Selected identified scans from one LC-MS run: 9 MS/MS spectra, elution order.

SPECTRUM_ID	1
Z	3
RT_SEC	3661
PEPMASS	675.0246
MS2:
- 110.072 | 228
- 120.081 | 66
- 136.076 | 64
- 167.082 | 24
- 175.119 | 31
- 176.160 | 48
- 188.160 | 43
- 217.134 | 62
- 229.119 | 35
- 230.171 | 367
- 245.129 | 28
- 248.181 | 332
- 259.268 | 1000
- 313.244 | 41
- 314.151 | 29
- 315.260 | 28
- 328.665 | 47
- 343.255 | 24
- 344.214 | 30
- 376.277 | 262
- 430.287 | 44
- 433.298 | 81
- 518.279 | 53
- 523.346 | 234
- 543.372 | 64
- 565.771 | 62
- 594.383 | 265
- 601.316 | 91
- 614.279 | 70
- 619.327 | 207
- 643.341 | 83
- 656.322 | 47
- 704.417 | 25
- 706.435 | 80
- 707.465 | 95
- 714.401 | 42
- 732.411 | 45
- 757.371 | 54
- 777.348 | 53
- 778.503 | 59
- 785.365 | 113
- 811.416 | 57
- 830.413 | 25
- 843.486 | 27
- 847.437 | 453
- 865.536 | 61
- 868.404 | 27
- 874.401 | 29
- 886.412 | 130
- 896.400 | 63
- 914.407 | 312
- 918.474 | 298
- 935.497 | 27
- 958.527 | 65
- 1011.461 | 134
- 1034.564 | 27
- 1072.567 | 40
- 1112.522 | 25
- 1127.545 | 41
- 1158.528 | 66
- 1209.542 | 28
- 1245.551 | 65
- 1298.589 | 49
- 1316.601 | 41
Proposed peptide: (+229.16)-HSSDEEPFSALAFK(+229.16) - secure
Error: +2.8 ppm; Intensity explained: 42%; Cleavages seen: 10 of 13; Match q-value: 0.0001
Peaks accounted for: {"110.072": "H immonium", "120.081": "F immonium", "230.171": "cleaved tag", "328.665": "b4^2+", "376.277": "y1", "523.346": "y2", "594.383": "y3", "614.279": "b9-H2O^2+", "656.322": "b4", "707.465": "y4", "757.371": "a5", "778.503": "y5", "785.365": "b5", "865.536": "y6", "886.412": "a6", "896.400": "b6-H2O", "914.407": "b6", "1011.461": "b7", "1158.528": "b8", "1245.551": "b9", "1298.589": "b10-H2O", "1316.601": "b10"}

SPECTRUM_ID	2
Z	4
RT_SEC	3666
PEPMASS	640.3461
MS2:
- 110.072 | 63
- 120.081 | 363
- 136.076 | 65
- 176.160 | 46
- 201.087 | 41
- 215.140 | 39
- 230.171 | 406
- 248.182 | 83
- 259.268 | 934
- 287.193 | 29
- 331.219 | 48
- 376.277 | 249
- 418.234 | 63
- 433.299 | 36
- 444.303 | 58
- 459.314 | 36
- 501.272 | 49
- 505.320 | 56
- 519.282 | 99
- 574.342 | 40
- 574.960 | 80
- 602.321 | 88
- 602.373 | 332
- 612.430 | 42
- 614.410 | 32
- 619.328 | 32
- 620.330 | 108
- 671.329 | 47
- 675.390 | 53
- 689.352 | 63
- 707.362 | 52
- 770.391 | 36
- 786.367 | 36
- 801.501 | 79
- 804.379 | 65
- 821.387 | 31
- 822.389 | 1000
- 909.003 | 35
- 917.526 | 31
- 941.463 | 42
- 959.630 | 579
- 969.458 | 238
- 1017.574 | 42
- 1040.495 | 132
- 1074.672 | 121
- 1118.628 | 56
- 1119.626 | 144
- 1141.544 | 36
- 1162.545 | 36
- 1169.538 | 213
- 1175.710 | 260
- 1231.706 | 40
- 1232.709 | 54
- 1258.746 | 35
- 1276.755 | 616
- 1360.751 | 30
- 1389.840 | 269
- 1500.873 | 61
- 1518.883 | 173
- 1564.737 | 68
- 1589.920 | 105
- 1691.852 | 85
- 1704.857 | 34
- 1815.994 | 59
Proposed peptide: (+229.16)-GMTTSDFAEITTDK(+229.16)PEK(+229.16) - secure
Error: -0.0 ppm; Intensity explained: 69%; Cleavages seen: 15 of 16; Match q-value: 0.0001
Peaks accounted for: {"120.081": "F immonium", "201.087": "internal-AE", "215.140": "internal-IT", "230.171": "cleaved tag", "287.193": "b1", "376.277": "y1", "418.234": "b2", "501.272": "b3-H2O", "505.320": "y2", "519.282": "b3", "574.342": "internal-TDK(+229.16)", "602.321": "b4-H2O", "602.373": "y3", "620.330": "b4", "675.390": "internal-TTDK(+229.16)", "689.352": "b5-H2O", "707.362": "b5", "804.379": "b6-H2O", "822.389": "b6", "941.463": "a7", "959.630": "y4", "969.458": "b7", "1040.495": "b8", "1141.544": "a9", "1169.538": "b9", "1175.710": "y6", "1258.746": "y7-H2O", "1276.755": "y7", "1389.840": "y8", "1500.873": "y9-H2O", "1518.883": "y9", "1589.920": "y10"}

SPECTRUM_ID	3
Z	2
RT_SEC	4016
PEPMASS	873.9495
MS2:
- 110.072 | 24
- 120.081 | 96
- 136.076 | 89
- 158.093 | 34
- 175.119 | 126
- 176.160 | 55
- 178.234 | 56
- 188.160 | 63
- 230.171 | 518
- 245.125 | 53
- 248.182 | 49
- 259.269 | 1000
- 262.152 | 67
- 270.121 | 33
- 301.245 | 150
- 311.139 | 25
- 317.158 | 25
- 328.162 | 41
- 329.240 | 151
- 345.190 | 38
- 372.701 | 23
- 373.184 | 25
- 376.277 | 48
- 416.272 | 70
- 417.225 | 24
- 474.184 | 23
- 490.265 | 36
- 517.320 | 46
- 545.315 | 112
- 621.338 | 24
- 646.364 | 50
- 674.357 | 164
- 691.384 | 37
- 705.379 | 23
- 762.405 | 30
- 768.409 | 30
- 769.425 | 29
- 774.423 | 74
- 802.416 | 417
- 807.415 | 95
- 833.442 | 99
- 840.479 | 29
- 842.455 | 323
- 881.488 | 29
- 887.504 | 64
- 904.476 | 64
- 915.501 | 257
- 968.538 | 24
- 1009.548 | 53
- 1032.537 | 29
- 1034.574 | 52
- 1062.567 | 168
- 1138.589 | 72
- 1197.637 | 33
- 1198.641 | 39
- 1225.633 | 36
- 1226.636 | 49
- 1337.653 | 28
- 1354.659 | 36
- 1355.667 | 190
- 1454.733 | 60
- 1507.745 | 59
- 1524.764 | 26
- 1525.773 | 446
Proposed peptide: (+229.16)-VSEEQLFYLM(+15.99)SR - secure
Error: -1.0 ppm; Intensity explained: 51%; Cleavages seen: 10 of 11; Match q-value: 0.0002
Peaks accounted for: {"120.081": "F immonium", "136.076": "Y immonium", "158.093": "y1-NH3", "175.119": "y1", "230.171": "cleaved tag", "245.125": "y2-NH3", "262.152": "y2", "301.245": "a1", "329.240": "b1", "345.190": "y3-CH4SO", "416.272": "b2", "474.184": "internal-SEEQ", "517.320": "a3", "545.315": "b3", "621.338": "y5-CH4SO", "646.364": "a4", "674.357": "b4", "768.409": "y6-CH4SO", "774.423": "a5", "802.416": "b5", "881.488": "y7-CH4SO", "887.504": "a6", "915.501": "b6", "1009.548": "y8-CH4SO", "1034.574": "a7", "1062.567": "b7", "1138.589": "y9-CH4SO", "1197.637": "a8", "1198.641": "a8 isotope", "1225.633": "b8", "1226.636": "b8 isotope", "1354.659": "y11-CH4SO"}

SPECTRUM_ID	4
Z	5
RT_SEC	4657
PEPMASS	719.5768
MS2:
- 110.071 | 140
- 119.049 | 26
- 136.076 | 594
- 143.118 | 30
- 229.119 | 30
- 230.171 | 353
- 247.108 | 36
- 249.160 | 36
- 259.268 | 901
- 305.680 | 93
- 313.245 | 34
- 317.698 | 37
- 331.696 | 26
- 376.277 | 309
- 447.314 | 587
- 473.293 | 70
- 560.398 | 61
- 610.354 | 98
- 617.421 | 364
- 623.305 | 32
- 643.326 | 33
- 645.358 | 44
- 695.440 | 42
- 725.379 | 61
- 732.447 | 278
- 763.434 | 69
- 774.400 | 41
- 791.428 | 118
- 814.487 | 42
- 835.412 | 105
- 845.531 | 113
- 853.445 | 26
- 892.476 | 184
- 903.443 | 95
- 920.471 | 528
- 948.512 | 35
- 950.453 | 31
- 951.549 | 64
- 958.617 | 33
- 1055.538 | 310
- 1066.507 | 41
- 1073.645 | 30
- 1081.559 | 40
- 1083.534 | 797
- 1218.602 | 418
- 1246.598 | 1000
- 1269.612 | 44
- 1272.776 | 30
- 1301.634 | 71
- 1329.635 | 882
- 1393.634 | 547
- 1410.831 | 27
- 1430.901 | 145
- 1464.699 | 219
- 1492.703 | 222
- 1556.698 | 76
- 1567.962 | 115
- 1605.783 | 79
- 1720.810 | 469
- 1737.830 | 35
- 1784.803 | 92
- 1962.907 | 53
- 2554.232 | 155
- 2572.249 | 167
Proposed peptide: (+229.16)-RFEEEYYM(+15.99)YLDQNHK(+229.16)DLLDGIAK(+229.16) - secure
Error: -0.1 ppm; Intensity explained: 81%; Cleavages seen: 18 of 22; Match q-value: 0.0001
Peaks accounted for: {"110.071": "H immonium", "136.076": "Y immonium", "229.119": "internal-LD", "230.171": "cleaved tag", "331.696": "b3^2+", "376.277": "y1", "447.314": "y2", "473.293": "internal-K(+229.16)D", "560.398": "y3", "610.354": "internal-HK(+229.16)D", "617.421": "y4", "645.358": "b3-NH3", "732.447": "y5", "763.434": "a4", "774.400": "b4-NH3", "791.428": "b4", "845.531": "y6", "892.476": "a5", "903.443": "b5-NH3", "920.471": "b5", "958.617": "y7", "1055.538": "a6", "1066.507": "b6-NH3", "1073.645": "y8", "1083.534": "b6", "1218.602": "a7", "1246.598": "b7", "1329.635": "b8-CH4SO", "1393.634": "b8", "1430.901": "y9", "1492.703": "b9-CH4SO", "1556.698": "b9", "1567.962": "y10", "1605.783": "b10-CH4SO", "1720.810": "b11-CH4SO", "1784.803": "b11", "1962.907": "b13-CH4SO", "2572.249": "b16-CH4SO"}

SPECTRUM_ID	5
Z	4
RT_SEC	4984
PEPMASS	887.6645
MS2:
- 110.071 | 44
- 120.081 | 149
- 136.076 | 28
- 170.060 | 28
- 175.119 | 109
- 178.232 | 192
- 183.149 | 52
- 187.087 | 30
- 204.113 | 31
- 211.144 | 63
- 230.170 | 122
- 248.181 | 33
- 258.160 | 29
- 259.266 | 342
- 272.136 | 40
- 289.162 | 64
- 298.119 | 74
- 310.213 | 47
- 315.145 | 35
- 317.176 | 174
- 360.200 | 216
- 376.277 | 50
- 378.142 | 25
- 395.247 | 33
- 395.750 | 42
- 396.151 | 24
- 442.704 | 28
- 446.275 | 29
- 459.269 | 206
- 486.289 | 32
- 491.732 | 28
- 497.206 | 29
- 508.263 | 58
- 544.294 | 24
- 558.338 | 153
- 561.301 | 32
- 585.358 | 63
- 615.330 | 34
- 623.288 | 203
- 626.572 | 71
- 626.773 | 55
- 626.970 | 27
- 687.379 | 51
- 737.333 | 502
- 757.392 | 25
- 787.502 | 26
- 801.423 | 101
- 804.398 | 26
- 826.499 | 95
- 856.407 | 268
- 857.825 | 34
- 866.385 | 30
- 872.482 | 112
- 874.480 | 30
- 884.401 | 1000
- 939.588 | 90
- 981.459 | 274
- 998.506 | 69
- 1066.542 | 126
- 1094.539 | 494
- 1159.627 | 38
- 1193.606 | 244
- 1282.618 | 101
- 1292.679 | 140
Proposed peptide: (+229.16)-YDDNFPLVVWQTGSGTQSNM(+15.99)NM(+15.99)NEVVANR - secure
Error: -1.6 ppm; Intensity explained: 69%; Cleavages seen: 15 of 28; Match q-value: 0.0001
Peaks accounted for: {"120.081": "F immonium", "136.076": "Y immonium", "175.119": "y1", "183.149": "internal-PL-CO", "211.144": "internal-PL", "230.170": "cleaved tag", "272.136": "y2-NH3", "289.162": "y2", "310.213": "internal-PLV", "315.145": "internal-WQ", "360.200": "y3", "459.269": "y4", "508.263": "b2", "558.338": "y5", "623.288": "b3", "687.379": "y6", "737.333": "b4", "801.423": "y7", "856.407": "a5", "866.385": "b5-H2O", "884.401": "b5", "981.459": "b6", "998.506": "y9-CH4SO", "1066.542": "a7", "1094.539": "b7", "1193.606": "b8", "1292.679": "b9"}

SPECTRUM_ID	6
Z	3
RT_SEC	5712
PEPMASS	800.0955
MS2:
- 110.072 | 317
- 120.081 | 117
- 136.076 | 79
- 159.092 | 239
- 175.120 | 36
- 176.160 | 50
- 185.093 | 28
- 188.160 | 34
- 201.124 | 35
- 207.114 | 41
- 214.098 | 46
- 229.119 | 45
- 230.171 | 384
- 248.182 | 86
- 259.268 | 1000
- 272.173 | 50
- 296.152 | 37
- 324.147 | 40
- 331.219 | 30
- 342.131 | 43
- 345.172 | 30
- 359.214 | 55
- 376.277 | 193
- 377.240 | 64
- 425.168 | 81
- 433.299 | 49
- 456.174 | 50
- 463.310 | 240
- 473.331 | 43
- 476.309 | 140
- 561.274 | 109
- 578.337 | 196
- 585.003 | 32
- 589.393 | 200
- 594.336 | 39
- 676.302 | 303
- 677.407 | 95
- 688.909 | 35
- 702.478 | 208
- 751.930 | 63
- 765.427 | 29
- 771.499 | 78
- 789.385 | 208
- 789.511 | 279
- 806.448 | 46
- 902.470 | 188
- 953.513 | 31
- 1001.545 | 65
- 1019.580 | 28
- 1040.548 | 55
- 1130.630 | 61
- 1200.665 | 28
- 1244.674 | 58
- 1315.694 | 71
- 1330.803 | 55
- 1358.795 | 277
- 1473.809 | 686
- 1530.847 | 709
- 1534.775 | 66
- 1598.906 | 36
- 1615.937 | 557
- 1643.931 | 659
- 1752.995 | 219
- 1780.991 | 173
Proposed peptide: (+229.16)-ESDDLLVK(+229.16)DGLHWWNI - secure
Error: -3.7 ppm; Intensity explained: 49%; Cleavages seen: 10 of 15; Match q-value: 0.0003
Peaks accounted for: {"110.072": "H immonium", "159.092": "W immonium", "229.119": "y2-NH3", "230.171": "cleaved tag", "296.152": "internal-HW-CO", "324.147": "internal-HW", "331.219": "a1", "359.214": "b1", "561.274": "b3", "676.302": "b4", "789.385": "b5", "902.470": "b6", "1001.545": "b7", "1330.803": "a8", "1358.795": "b8", "1530.847": "b10", "1615.937": "a11", "1643.931": "b11", "1752.995": "a12", "1780.991": "b12"}

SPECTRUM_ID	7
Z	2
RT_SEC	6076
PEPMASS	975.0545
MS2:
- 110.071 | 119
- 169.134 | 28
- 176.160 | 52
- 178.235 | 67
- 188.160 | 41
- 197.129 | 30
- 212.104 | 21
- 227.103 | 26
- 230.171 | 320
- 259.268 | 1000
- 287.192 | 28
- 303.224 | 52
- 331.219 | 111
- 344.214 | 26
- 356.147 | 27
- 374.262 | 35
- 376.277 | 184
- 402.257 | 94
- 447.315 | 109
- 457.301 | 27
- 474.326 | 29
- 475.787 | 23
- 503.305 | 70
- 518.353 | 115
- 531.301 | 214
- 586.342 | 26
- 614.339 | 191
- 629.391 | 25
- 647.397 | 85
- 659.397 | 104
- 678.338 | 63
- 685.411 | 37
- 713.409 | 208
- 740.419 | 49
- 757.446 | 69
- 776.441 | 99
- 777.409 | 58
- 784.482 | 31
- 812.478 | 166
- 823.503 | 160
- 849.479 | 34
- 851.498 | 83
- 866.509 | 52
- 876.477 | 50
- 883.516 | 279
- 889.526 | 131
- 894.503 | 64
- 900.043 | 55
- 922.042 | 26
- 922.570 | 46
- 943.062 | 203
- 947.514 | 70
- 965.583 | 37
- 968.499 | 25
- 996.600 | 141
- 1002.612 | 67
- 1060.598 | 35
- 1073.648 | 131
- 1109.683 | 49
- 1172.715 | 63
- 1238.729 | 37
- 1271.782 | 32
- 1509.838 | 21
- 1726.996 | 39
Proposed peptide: (+229.16)-TAEM(+15.99)VVAIIEEAAK(+229.16) - secure
Error: -0.6 ppm; Intensity explained: 59%; Cleavages seen: 13 of 13; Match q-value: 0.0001
Peaks accounted for: {"230.171": "cleaved tag", "303.224": "a1", "331.219": "b1", "374.262": "a2", "376.277": "y1", "402.257": "b2", "447.315": "y2", "503.305": "a3", "518.353": "y3", "531.301": "b3", "614.339": "b4-CH4SO", "629.391": "y4-H2O", "647.397": "y4", "678.338": "b4", "713.409": "b5-CH4SO", "776.441": "y5", "777.409": "b5", "812.478": "b6-CH4SO", "876.477": "b6", "883.516": "b7-CH4SO", "889.526": "y6", "943.062": "precursor-CH4SO^2+", "947.514": "b7", "996.600": "b8-CH4SO", "1002.612": "y7", "1060.598": "b8", "1073.648": "y8", "1109.683": "b9-CH4SO", "1172.715": "y9", "1238.729": "b10-CH4SO", "1271.782": "y10", "1509.838": "b13-CH4SO"}

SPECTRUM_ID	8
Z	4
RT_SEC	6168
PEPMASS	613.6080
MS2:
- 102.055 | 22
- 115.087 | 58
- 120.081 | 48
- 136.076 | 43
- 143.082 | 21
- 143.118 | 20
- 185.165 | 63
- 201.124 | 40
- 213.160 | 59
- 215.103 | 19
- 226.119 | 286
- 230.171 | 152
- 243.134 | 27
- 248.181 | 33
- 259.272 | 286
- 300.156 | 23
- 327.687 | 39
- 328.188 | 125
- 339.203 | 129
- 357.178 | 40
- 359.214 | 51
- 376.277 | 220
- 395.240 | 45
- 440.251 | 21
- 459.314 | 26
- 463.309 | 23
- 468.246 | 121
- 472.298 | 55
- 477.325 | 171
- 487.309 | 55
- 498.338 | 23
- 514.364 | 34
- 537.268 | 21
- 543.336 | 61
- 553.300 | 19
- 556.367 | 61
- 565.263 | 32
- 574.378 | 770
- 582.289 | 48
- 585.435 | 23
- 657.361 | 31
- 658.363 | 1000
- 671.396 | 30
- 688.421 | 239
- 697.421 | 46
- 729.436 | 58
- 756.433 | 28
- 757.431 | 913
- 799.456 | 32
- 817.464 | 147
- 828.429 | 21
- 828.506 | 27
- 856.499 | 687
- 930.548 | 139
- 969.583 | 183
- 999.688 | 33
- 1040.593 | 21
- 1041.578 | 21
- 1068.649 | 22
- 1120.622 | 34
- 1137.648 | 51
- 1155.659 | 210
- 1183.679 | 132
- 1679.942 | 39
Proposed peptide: (+229.16)-ELADVVLVDIPQLENPTK(+229.16) - secure
Error: -0.4 ppm; Intensity explained: 85%; Cleavages seen: 16 of 17; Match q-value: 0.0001
Peaks accounted for: {"102.055": "E immonium", "185.165": "internal-VL-CO", "213.160": "internal-VL", "215.103": "internal-DV", "226.119": "internal-PQ", "230.171": "cleaved tag", "243.134": "internal-LE", "300.156": "internal-LAD", "328.188": "internal-LVD", "339.203": "internal-IPQ", "357.178": "internal-LEN", "359.214": "b1", "376.277": "y1", "459.314": "y2-H2O", "468.246": "internal-PQLE", "472.298": "b2", "477.325": "y2", "543.336": "b3", "556.367": "y3-H2O", "574.378": "y3", "582.289": "internal-PQLEN", "658.363": "b4", "671.396": "y4-NH3", "688.421": "y4", "729.436": "a5", "757.431": "b5", "799.456": "y5-H2O", "817.464": "y5", "828.506": "a6", "856.499": "b6", "930.548": "y6", "969.583": "b7", "1040.593": "y7-H2O", "1041.578": "y7-NH3", "1068.649": "b8", "1137.648": "y8-H2O", "1155.659": "y8", "1183.679": "b9"}

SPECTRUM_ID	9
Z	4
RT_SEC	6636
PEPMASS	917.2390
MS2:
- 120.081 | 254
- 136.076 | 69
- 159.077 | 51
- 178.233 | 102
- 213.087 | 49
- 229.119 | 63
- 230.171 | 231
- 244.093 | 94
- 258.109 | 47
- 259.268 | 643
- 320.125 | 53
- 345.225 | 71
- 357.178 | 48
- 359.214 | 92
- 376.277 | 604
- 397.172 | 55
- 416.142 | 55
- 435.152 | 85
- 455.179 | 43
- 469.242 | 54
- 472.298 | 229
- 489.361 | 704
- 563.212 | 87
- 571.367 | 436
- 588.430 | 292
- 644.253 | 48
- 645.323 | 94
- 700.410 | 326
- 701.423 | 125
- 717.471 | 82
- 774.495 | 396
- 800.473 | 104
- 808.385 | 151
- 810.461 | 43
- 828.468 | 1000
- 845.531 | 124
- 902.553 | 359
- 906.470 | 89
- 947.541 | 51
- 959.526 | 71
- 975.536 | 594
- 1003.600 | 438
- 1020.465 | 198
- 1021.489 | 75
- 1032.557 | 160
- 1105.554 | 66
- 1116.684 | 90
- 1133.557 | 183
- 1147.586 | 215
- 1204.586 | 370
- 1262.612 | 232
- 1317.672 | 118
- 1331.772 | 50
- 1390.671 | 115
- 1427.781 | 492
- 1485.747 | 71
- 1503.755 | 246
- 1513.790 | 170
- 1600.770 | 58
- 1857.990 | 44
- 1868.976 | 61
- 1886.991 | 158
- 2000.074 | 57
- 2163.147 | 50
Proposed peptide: (+229.16)-EIVEQFGDDQLDAFVAGIGTGGTITGAGEVLK(+229.16) - secure
Error: +0.7 ppm; Intensity explained: 68%; Cleavages seen: 21 of 31; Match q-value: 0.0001
Peaks accounted for: {"120.081": "F immonium", "159.077": "internal-GT", "229.119": "internal-VE", "230.171": "cleaved tag", "244.093": "internal-DQ", "258.109": "internal-EQ", "320.125": "internal-FGD", "357.178": "internal-VEQ", "359.214": "b1", "376.277": "y1", "416.142": "internal-GDDQ", "435.152": "internal-FGDD", "472.298": "b2", "489.361": "y2", "571.367": "b3", "588.430": "y3", "700.410": "b4", "717.471": "y4", "774.495": "y5", "800.473": "a5", "810.461": "b5-H2O", "828.468": "b5", "845.531": "y6", "902.553": "y7", "947.541": "a6", "975.536": "b6", "1003.600": "y8", "1032.557": "b7", "1116.684": "y9", "1147.586": "b8", "1262.612": "b9", "1331.772": "y12", "1390.671": "b10", "1485.747": "b11-H2O", "1503.755": "b11", "1600.770": "b12-H2O"}

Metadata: Sample from Bacillus subtilis PY79. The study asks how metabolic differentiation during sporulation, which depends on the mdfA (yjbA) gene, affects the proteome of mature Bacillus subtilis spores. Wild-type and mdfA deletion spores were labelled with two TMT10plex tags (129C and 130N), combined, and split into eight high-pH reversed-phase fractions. The sample: strain: PY79; material: mature spores; extract: high pH reversed-phase peptide fraction; fraction: 4. The proteins had been digested by trypsin. Recorded on Orbitrap Fusion.